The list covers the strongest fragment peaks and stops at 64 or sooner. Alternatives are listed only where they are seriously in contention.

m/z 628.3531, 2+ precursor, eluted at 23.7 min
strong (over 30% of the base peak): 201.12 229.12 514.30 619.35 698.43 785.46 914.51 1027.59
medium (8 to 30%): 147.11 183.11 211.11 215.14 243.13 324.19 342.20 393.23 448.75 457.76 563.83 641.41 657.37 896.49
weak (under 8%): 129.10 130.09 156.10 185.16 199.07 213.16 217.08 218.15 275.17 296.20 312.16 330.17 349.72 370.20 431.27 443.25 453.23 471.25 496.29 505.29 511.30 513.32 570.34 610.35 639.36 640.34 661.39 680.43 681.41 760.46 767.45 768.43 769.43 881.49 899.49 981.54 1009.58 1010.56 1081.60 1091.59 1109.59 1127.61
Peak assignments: y_1 (147.11), y_2 (218.15), y_3 (275.17), y_4 (431.27), y_6 (641.41), y_7 (698.43), y_7^2+ (349.72), y_8 (785.46), y_8^2+ (393.23), y_9 (914.51), y_9^2+ (457.76), y_10 (1027.59), y_10^2+ (514.30), y_11^2+ (563.83), b_2 (229.12), b_3 (342.20), b_4 (471.25), b_9 (981.54), b_11 (1109.59), y_1-18 (129.10), y_1-17 (130.09), y_7-17 (681.41), y_8-18 (767.45), y_8-17 (768.43), y_9-18 (896.49), y_9-18^2+ (448.75), y_10-18 (1009.58), y_10-17 (1010.56), y_10-18^2+ (505.29), b_2-18 (211.11), b_3-18 (324.19), b_4-18 (453.23), b_11-18 (1091.59), a_2 (201.12), a_4 (443.25), a_11 (1081.60), precursor-18^2+ (619.35), internal VL-28 (185.16), internal ES-18 (199.07), internal VL (213.16), internal LE-28 (215.14), internal ES (217.08), internal LE (243.13), internal LES-18 (312.16), internal LES (330.17)
Ranking: {"EVLESGPLRGAK": "99%"}
PTMs: none | Calculated mass: 1254.6932 Da | Mass error: -1.2 ppm

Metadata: Sample conditions: run type: standard. Acquired with HCD fragmentation. No biological sample was used; the peptides were synthesised.